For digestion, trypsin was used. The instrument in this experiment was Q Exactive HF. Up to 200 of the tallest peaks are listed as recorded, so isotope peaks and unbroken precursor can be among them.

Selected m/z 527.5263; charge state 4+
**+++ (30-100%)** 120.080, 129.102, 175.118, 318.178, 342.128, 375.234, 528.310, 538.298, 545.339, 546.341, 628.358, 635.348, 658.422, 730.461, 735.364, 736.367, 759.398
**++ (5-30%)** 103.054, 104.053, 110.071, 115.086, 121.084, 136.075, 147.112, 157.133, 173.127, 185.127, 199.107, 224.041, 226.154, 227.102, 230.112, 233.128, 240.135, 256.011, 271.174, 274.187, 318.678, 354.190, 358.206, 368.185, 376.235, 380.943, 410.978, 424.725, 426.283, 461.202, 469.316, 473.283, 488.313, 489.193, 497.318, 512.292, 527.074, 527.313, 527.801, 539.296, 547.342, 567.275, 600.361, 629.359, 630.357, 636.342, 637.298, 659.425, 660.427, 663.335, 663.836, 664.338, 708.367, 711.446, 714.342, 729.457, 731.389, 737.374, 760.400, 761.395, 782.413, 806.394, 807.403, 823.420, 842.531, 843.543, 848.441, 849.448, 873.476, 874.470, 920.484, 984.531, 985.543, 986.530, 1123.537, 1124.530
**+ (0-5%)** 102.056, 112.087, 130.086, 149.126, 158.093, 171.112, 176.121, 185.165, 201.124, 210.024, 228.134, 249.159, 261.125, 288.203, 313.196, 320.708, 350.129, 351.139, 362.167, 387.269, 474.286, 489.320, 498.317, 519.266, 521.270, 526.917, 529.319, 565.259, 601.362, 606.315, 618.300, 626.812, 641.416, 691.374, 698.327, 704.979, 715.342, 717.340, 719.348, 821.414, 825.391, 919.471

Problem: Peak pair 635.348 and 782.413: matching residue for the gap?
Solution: Gap 147.065: phenylalanine (F), residue mass 147.068.

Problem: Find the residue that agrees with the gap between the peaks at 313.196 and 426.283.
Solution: The gap is 113.087, which matches leucine or isoleucine (L/I), residue mass 113.084.

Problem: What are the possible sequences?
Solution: RGVLAMMPKPEDFPYTVR (near certain)

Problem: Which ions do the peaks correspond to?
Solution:
175.118  y1
274.187  y2
375.234  y3
538.298  y4
635.348  y5
318.178  y5++
782.413  y6
1123.537  y9
313.196  b3
426.283  b4
497.318  b5
249.159  b5++
628.358  b6
759.398  b7
663.335  b12++
158.093  y1-NH3
358.206  y3-NH3
521.270  y4-NH3
600.361  a6
342.128  int(PED)
362.167  int(PYT)
489.193  int(PEDF)
567.275  int(PKPED)
714.342  int(PKPEDF)
102.056  Imm-E
104.053  Imm-M
112.087  Imm-R-NH3
120.080  Imm-F
136.075  Imm-Y
121.084  Imm-F iso1
176.121  y1 iso1
318.678  y5++ iso1
376.235  y3 iso1
498.317  b5 iso1
539.296  y4 iso1
601.362  a6 iso1
629.359  b6 iso1
630.357  b6 iso2
663.836  b12++ iso1
664.338  b12++ iso2
715.342  int(PKPEDF) iso1
760.400  b7 iso1
Probable co-eluting peptide: TGKYDAVIALGTVIR/3 at m/z 526.31, with y2 288.203, y3 387.269, y4 488.313, y5 545.339, b5 565.259, y6 658.422, y7 729.457, b7 735.364